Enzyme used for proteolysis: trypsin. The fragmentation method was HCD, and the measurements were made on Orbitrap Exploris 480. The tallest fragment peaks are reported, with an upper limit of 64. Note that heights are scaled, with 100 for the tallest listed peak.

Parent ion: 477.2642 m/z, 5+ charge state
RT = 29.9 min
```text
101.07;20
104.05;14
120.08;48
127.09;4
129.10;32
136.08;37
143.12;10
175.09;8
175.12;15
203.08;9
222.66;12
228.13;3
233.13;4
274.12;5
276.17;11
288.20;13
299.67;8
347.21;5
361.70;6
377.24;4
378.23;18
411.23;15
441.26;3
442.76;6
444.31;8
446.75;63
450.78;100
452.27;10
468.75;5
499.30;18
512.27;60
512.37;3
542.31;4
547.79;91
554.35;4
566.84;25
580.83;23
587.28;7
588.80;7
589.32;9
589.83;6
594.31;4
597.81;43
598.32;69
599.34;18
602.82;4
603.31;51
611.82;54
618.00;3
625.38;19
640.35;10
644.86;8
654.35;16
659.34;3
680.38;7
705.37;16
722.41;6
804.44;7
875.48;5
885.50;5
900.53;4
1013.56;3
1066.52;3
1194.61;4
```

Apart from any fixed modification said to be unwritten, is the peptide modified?
No reportable modification.

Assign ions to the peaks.
y1 = 175.12, y2 = 288.20, y3^2+ = 222.66, y5^2+ = 361.70, y6^2+ = 411.23, y7^2+ = 446.75, y8^2+ = 512.27, y9^2+ = 547.79, y10^2+ = 611.82, y15^3+ = 618.00, b2 = 276.17, b3 = 347.21, b8 = 900.53, b8^2+ = 450.78, b9^2+ = 499.30, b10^2+ = 580.83, b11^2+ = 644.86, b12^2+ = 680.38, y4-17 = 542.31, y5-17 = 705.37, y6-17 = 804.44, y7-17 = 875.48, y10-18^2+ = 602.82, y10-17^2+ = 603.31, internal-AM-28 = 175.09, internal-AM = 203.08, internal-AMA = 274.12, internal-AVRN = 441.26, Imm-Q = 101.07, Imm-M = 104.05, Imm-F = 120.08, Imm-Y = 136.08

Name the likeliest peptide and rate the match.
FKALAVRNPYQAMAVYDRLR [99%]

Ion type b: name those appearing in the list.
b2, b3, b8, b9, b10, b11 and b12.

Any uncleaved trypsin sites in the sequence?
3: after K2, R7 and R18.

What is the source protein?
Uncharacterized protein (Amuc_1473, B2UL22), residues 166 to 185.